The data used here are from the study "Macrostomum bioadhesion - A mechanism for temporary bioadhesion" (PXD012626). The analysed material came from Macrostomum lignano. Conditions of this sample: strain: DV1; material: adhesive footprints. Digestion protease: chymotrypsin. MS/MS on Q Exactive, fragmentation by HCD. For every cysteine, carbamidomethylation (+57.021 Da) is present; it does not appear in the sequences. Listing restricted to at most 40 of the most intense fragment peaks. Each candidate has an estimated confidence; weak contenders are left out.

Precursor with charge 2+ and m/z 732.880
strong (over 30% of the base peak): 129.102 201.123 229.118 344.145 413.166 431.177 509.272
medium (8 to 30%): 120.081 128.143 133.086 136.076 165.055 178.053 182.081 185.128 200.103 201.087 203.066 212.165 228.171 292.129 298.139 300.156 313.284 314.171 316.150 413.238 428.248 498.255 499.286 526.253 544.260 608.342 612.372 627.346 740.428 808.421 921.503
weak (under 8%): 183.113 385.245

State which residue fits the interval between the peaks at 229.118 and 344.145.
A residue mass of 115.027, that of aspartate (D), matches the observed gap of 115.027.

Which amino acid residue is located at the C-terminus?
Y, tyrosine.

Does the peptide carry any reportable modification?
No modification to report.

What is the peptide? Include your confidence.
DLDSIIAEVKAQY - almost certain

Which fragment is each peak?
y1 182.081 | y4 509.272 | y5 608.342 | y7 808.421 | y8 921.503 | b2 229.118 | b3 344.145 | b4 431.177 | b5 544.260 | y2-18 292.129 | b4-18 413.166 | b5-18 526.253 | a2 201.123 | a3 316.150 | IA internal 185.128 | AQ internal 200.103 | AE internal 201.087 | DS internal 203.066 | VK internal 228.171 | AEV internal 300.156 | IAE internal 314.171 | SIIA internal 385.245 | IAEV internal 413.238 | AEVK internal 428.248 | immonium Y 136.076

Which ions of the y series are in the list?
y1, y4, y5, y7 and y8.

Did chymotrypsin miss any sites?
missed=1; after L2.